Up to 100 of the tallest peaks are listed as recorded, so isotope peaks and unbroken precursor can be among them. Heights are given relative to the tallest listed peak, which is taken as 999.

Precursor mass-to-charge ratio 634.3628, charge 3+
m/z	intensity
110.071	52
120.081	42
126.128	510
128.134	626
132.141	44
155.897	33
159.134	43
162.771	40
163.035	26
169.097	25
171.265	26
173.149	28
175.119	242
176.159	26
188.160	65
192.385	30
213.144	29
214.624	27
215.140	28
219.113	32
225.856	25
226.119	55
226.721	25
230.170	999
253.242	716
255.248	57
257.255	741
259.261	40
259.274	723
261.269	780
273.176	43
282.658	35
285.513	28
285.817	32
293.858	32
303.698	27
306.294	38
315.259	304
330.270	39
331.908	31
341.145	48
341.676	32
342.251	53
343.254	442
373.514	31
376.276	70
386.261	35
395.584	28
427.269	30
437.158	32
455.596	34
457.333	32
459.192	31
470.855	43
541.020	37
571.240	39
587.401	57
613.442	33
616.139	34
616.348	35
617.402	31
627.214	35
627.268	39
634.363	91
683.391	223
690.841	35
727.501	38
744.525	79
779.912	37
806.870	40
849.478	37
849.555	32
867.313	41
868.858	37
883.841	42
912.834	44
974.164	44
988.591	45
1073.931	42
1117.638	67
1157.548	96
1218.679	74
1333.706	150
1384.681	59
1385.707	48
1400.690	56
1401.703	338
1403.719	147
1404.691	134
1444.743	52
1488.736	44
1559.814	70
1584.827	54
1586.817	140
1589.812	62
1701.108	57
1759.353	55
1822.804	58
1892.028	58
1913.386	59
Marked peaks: 175.119 y1; 744.525 y4; 988.591 y6; 1117.638 y7; 1218.679 y8; 1333.706 y9; 779.912 y11++; 343.254 b1; 683.391 b4; 1157.548 b8; 727.501 y4-NH3; 1444.743 y10-NH3; 315.259 a1; 634.363 precursor+++; 230.170 tag ion; 126.128 reporter; 128.134 reporter
ID: [TMT6plex]-LPQDTEEDK[TMT6plex]VLR
Est. probability: 0.99
Cleavages seen: 7 of 11; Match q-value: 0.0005; Protein's organism: Mytilus galloprovincialis

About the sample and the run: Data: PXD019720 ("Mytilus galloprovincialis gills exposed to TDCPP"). Sample organism: Mytilus galloprovincialis. Conditions of this sample: run type: fraction series; material: gills; mixed conditions: control, solvent control (acetone) and TDCPP 10 µg/L at 7 and 28 days; extract: high pH reversed-phase peptide fraction; fraction: fraction 3. Protease for the digest: trypsin. Acquisition was done on LTQ Orbitrap Elite.